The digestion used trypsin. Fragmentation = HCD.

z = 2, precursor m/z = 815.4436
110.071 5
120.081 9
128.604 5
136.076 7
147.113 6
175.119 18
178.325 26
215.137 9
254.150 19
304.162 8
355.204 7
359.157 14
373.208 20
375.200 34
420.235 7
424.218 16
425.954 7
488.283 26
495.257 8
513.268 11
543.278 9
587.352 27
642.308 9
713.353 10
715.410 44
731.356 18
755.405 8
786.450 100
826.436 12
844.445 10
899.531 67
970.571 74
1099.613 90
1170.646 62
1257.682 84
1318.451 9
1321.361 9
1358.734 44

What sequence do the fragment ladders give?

At charge 2+, a precursor m/z of 815.4436 gives a neutral mass of 1628.873 Da.

y series, C-terminal end first, starting from the mass of water plus a proton (19.018):
y1 175.119: +156.101 = R
y2 304.162: +129.043 = E
y3 375.200: +71.038 = A
y4 488.283: +113.083 = L/I
y5 587.352: +99.069 = V
y6 715.410: +128.058 = Q
y7 786.450: +71.040 = A
y8 899.531: +113.081 = L/I
y9 970.571: +71.040 = A
y10 1099.613: +129.042 = E
y11 1170.646: +71.033 = A
y12 1257.682: +87.036 = S
y13 1358.734: +101.052 = T
MH+ exceeds the last y ion by 271.15, corresponding to possibly D + R (order not shown)

b series | from N-terminus | start H+ (1.007):
b? 373.208: +372.201 = a gap of unknown composition
b? 731.356: +358.148 = a gap of unknown composition
b? 844.445: +113.089 = L/I

Partial sequence: [gap 271.15]TSAEALAQVLAER. Any L could be I.

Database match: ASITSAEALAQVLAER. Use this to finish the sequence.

271.15 = ASI (calculated 271.153)
Its calculated mass is 1628.873 Da, and the precursor gives 1628.873.

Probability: 99%
Matched peaks: {"y1": 175.119, "internal IT": 215.137, "b3-H2O": 254.150, "y2": 304.162, "internal SAEA": 359.157, "b4": 373.208, "y3": 375.200, "y4": 488.283, "b6-H2O": 513.268, "y5": 587.352, "b7-H2O": 642.308, "b8-H2O": 713.353, "y6": 715.410, "b8": 731.356, "y7": 786.450, "b9-H2O": 826.436, "b9": 844.445, "y8": 899.531, "y9": 970.571, "y10": 1099.613, "y11": 1170.646, "y12": 1257.682, "y13": 1358.734}